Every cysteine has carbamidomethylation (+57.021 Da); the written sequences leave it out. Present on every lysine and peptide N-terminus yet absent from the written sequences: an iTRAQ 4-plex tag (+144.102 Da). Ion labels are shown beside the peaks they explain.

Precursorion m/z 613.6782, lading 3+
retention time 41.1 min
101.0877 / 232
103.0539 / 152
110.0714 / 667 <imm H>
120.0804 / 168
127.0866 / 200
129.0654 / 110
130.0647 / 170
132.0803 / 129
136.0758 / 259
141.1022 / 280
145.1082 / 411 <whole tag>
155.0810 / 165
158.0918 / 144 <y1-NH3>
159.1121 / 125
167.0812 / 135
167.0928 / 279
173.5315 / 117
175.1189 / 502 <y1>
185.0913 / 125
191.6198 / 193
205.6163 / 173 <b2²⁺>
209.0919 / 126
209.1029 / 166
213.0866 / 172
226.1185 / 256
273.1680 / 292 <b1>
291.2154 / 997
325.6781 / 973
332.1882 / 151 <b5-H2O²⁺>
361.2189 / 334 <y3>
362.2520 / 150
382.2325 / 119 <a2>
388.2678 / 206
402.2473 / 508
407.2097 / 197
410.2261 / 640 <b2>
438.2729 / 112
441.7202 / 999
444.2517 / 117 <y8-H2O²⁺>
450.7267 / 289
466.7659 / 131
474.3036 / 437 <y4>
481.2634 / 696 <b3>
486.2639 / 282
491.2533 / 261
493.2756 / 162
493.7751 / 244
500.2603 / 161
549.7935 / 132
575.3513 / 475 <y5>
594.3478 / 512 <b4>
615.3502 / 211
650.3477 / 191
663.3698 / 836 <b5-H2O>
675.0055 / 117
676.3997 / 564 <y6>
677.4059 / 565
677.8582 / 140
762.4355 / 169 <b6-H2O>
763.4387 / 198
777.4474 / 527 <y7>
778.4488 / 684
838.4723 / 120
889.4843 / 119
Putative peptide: QHALSVGPQTTTLSVR - almost certain, 99%
Modifications: only the fixed ones | Molecular formula: C76[13C]3H135N24[15N]O25 | Monoisotopic mass: 1838.0132 Da | Mass error: -0.2 ppm | Bonds covered: 10 of 15 | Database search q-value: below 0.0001 | Protein: Collagen alpha-1(XII) chain (COL12A1, Q99715) | Position in protein: 377-392 | Measured neutral mass: 1838.013 Da | Order not fixed by the main ion series: S5-Q9, S14-V15

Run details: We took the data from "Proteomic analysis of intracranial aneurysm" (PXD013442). Species sampled: Homo sapiens. Recorded for this sample: material: brain vessel tissue; groups in itraq mix: control and three intracranial aneurysm subgroups (pooled). The peptides come from proteins digested with trypsin. The instrument in this experiment was LTQ Orbitrap; ions were fragmented by HCD.